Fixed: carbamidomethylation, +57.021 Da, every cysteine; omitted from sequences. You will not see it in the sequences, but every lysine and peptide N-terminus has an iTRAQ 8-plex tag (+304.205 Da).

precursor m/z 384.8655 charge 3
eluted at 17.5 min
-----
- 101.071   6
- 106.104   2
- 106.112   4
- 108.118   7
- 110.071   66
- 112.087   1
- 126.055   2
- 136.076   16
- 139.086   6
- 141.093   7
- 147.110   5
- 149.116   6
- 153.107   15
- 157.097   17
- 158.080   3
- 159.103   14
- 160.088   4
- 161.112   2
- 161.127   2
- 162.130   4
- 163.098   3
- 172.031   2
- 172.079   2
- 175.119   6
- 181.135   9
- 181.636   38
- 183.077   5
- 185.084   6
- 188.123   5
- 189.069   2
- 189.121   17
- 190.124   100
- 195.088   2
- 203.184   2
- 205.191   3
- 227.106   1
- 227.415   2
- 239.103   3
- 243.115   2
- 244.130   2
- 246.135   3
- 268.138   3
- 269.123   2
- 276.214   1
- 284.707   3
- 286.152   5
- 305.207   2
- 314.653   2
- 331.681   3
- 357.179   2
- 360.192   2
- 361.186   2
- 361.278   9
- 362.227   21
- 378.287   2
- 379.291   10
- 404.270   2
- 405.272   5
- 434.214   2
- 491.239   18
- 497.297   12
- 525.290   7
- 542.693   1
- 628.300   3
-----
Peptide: GYHGMQR
Match probability: 0.90
Alternatives: -
Formula: C42[13C]7H77N16[15N]O13S
Calculated mass: 1151.5813 Da
Precursor error: -5.7 ppm
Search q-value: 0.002
From protein: Pseudouridylate synthase 1 homolog (PUS1, A0A8C2PEZ8)
Position in protein: 102-108
Taxon: Capra hircus
Neutral mass: 1151.575 Da
What each peak is: y1 at 175.119, y3 at 434.214, y4 at 491.239, y5 at 628.300, y5++ at 314.653, b1 at 362.227, b2 at 525.290, b3++ at 331.681, b4++ at 360.192, y2-NH3 at 286.152, a2 at 497.297, imm. Q at 101.071, imm. H at 110.071, imm. R-NH3 at 112.087, imm. Y at 136.076

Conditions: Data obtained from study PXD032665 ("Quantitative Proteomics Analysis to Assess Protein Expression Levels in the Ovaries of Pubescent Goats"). Sampled organism(s): Capra hircus. Recorded for this sample: strain: Anhui white goat; material: ovary; itraq mix: prepubertal and pubertal ovaries. Digestion was done with trypsin. Note that the instrument was Q Exactive HF.